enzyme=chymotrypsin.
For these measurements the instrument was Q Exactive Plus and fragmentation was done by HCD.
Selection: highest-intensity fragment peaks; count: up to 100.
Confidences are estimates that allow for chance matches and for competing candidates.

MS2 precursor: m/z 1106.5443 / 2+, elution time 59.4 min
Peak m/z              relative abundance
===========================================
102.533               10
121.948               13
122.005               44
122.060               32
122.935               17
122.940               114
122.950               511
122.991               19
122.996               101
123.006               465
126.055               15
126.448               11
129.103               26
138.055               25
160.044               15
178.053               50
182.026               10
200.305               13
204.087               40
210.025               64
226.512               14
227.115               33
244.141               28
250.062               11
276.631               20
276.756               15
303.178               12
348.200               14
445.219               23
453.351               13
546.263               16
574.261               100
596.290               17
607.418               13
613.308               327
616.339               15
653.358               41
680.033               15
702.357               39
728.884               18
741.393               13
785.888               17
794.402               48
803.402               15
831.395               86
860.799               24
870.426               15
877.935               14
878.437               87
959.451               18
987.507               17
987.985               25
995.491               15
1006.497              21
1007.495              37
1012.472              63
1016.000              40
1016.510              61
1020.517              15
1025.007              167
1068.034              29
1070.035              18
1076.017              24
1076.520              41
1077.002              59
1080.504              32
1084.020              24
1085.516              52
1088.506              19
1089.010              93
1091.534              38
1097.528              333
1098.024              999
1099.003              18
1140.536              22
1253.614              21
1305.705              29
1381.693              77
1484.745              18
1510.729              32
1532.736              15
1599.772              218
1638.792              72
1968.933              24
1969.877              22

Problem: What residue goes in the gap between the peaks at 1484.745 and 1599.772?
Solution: Here the gap is 115.027, a match for aspartate (D) with its residue mass of 115.027.

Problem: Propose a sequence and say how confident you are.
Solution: SRSNEKEQLQGLNDRFAGY 99%

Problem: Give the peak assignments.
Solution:
mz,ion
613.308,y5
1012.472,y9
1140.536,y10
1253.614,y11
1381.693,y12
1510.729,y13
1638.792,y14
1968.933,y17
244.141,b2
445.219,b4
574.261,b5
702.357,b6
831.395,b7
959.451,b8
1484.745,b13
1599.772,b14
878.437,b15 2+
987.507,b17 2+
1016.000,b18 2+
596.290,y5-NH3
227.115,b2-NH3
1007.495,b18-NH3 2+
303.178,a3
546.263,a5
803.402,a7
1097.528,prec-H2O 2+
1098.024,prec-NH3 2+
1016.510,b18 2+ iso1

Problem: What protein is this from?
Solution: Neurofilament medium polypeptide (NEFM, P07197), residues 97 to 115.